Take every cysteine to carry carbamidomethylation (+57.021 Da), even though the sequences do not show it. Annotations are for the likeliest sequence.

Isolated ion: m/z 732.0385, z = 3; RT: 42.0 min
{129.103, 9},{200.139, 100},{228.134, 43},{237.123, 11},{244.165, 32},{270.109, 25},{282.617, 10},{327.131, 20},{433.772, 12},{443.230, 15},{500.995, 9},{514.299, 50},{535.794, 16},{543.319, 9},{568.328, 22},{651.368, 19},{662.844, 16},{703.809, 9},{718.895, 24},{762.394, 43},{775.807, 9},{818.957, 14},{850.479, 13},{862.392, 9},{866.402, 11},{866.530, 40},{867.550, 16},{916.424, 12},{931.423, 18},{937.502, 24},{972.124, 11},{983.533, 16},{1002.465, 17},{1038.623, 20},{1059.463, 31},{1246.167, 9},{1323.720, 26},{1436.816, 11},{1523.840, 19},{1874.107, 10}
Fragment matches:
200.139  a_2+
228.134  b_2+
514.299  y_4+
762.394  y_14++
Top candidate: NISN(+0.98)QLSIGTDISAQHPELR [45%]; NISNQ(+0.98)LSIGTDISAQHPELR [30%]; ASEAKEGEEAGPGDPLLEAVPK [5%]

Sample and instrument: The sample is from Homo sapiens. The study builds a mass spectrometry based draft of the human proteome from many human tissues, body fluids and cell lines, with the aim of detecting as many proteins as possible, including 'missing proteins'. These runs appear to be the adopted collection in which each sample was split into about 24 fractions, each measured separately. The sample was digested using trypsin. The fragments were produced by HCD.